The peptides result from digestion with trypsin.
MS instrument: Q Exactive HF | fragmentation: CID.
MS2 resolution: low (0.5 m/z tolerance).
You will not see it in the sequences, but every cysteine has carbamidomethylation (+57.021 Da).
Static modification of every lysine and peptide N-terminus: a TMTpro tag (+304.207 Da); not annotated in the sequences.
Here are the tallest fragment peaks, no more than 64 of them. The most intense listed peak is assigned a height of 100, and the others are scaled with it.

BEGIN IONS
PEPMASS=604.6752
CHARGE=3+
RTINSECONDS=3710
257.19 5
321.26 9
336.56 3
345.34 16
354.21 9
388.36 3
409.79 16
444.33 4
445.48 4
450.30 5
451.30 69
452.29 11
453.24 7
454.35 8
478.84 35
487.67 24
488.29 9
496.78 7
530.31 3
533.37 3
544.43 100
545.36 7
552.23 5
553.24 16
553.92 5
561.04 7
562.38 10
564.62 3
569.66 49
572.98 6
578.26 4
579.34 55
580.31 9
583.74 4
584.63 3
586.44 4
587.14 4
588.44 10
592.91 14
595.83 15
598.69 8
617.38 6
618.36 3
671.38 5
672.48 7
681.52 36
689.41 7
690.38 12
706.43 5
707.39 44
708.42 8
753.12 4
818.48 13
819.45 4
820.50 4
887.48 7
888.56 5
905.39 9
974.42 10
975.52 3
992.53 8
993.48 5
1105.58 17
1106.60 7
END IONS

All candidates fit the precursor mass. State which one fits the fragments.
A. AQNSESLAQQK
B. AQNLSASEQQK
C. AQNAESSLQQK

Best fit: C
The matched b and y ions number 7 for A, 7 for B and 13 for C.

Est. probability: 0.99
Peak labels: 345.34 -> b(4)^2+ or y(3)-18^2+ | 354.21 -> y(3)^2+ | 409.79 -> b(5)^2+ | 451.30 -> y(1) | 452.29 -> y(1) iso1 | 454.35 -> y(5)^2+ | 487.67 -> b(7)-18^2+ | 496.78 -> b(7)^2+ | 544.43 -> b(8)-18^2+ | 553.24 -> b(8)^2+ or y(7)-18^2+ | 562.38 -> y(7)^2+ or y(2)-17 | 579.34 -> y(2) | 580.31 -> y(2) iso1 | 617.38 -> b(9)^2+ | 671.38 -> b(4)-18 | 681.52 -> b(10)^2+ | 690.38 -> y(3)-17 | 707.39 -> y(3) | 708.42 -> y(3) iso1 | 818.48 -> b(5) | 819.45 -> b(5) iso1 | 820.50 -> y(4) | 887.48 -> b(6)-18 | 888.56 -> b(6)-18 iso1 | 905.39 -> b(6) | 974.42 -> b(7)-18 | 975.52 -> b(7)-18 iso1 | 992.53 -> b(7) | 993.48 -> b(7) iso1 | 1105.58 -> b(8)